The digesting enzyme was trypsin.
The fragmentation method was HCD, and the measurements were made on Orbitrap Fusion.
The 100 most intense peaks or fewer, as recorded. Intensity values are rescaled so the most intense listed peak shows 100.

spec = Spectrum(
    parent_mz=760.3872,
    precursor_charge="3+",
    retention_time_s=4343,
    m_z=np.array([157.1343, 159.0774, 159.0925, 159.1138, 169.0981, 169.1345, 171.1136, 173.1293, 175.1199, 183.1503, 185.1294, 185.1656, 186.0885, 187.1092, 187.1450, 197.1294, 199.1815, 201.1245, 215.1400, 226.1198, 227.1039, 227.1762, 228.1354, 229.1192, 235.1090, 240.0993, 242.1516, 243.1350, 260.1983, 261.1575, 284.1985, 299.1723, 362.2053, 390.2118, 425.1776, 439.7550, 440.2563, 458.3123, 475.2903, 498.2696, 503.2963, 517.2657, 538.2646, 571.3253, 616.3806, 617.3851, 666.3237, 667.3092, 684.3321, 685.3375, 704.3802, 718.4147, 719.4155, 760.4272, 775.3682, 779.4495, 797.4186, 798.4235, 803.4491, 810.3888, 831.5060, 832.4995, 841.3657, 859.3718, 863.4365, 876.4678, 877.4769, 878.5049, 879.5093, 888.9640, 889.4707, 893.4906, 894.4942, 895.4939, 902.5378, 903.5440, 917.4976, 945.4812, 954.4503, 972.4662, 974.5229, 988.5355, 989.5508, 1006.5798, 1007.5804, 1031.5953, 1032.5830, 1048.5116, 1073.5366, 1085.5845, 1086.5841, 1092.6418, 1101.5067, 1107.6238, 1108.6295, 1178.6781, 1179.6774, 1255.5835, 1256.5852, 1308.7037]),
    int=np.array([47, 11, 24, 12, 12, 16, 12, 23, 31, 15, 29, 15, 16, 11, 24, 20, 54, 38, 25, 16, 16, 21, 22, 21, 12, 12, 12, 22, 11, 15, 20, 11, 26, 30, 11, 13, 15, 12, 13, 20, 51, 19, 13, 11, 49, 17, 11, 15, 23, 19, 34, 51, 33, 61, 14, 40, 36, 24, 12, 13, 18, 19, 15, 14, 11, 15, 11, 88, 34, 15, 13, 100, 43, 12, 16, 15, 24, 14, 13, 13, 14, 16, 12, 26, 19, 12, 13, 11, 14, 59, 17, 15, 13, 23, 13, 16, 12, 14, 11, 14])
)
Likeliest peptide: ALGQEDTGSLEATLNYLLTNR
Confidence: 99%
Elemental formula: C97H159N27O36 | Bond coverage: 12 of 20 | Neutral mass: 2278.140 Da | Order taken from the database: A1-L2, Q4-L10, T19-N20
Fragment annotation: 175.1199 = y1, 390.2118 = y3, 503.2963 = y4, 616.3806 = y5, 779.4495 = y6, 893.4906 = y7, 1006.5798 = y8, 1107.6238 = y9, 185.1294 = b2, 242.1516 = b3, 972.4662 = b10, 1101.5067 = b11, 876.4678 = y7-NH3, 989.5508 = y8-NH3, 841.3657 = b9-H2O, 954.4503 = b10-H2O, 1255.5835 = b13-H2O, 157.1343 = a2, 299.1723 = internal LGQ, 617.3851 = y5 13C, 877.4769 = y7-NH3 13C, 894.4942 = y7 13C, 895.4939 = y7 13C2, 1007.5804 = y8 13C, 1108.6295 = y9 13C, 1256.5852 = b13-H2O 13C